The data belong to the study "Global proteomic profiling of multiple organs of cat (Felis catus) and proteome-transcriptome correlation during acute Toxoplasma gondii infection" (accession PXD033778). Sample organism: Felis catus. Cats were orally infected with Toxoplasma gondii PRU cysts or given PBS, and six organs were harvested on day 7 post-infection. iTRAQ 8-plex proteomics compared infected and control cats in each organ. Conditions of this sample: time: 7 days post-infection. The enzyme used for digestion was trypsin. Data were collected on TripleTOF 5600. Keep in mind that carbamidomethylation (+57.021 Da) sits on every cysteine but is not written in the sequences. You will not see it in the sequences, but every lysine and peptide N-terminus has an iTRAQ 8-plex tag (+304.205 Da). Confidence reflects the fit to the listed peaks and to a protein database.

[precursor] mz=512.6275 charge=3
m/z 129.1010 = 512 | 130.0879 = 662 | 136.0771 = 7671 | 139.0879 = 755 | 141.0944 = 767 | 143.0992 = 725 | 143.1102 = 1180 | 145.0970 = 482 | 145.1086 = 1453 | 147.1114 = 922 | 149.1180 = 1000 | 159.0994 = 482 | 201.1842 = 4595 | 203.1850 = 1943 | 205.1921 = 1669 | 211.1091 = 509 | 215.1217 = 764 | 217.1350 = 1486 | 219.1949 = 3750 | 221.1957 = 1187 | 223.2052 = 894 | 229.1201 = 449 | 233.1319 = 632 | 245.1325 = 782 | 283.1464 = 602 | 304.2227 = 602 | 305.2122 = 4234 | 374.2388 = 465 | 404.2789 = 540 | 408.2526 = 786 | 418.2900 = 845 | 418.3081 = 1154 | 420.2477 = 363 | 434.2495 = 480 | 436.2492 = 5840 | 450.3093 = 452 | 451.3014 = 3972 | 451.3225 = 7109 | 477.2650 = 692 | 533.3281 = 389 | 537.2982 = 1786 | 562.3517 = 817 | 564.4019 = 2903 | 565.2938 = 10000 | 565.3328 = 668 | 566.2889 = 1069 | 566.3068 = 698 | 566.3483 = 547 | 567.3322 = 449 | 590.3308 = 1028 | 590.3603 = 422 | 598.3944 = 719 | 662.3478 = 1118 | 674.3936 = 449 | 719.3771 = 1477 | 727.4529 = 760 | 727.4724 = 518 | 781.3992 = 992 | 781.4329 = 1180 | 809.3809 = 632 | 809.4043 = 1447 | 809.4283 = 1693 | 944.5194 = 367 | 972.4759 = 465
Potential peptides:
* MEPFYLK | 99%
Formula: C59[13C]14H114N14[15N]2O17S; Explained intensity: 46%; Bond coverage: 6 of 6; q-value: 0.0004; Neutral mass: 1534.861 Da; Stretches of unproven order: none
Assignments: 451.32 is y1 | 564.40 is y2 | 727.47 is y3 | 436.25 is b1 | 565.29 is b2 | 662.35 is b3 | 809.43 is b4 | 972.48 is b5 | 408.25 is a1 | 537.30 is a2 | 136.08 is imm(Y) | 305.21 is cleaved tag